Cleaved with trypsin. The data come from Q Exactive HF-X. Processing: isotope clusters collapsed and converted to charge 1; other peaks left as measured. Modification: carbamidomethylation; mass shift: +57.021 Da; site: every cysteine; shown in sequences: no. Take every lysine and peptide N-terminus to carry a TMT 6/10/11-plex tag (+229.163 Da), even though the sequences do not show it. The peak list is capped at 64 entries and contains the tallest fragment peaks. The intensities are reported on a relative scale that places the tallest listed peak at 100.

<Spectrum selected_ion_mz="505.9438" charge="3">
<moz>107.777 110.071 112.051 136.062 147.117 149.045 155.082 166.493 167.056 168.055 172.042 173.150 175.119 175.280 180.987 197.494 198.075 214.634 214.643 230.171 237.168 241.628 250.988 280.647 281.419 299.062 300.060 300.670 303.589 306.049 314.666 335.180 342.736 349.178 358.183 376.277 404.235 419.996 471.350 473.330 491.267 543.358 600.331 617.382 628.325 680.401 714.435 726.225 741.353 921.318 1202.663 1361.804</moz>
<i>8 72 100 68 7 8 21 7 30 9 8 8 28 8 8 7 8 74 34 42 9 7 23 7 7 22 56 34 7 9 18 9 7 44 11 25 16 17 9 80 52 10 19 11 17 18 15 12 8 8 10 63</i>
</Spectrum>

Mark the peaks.
110.071 is imm. H, 230.171 is cleaved tag, 237.168 is y2++, 314.666 is b4++, 349.178 is b5-H2O++, 358.183 is b5++, 376.277 is y1, 404.235 is b2, 473.330 is y2, 491.267 is b3, 600.331 is a4, 617.382 is y4, 628.325 is b4, 714.435 is y5

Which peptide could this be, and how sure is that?
SSSHSSPGSPK - 99%

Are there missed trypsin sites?
No missed sites.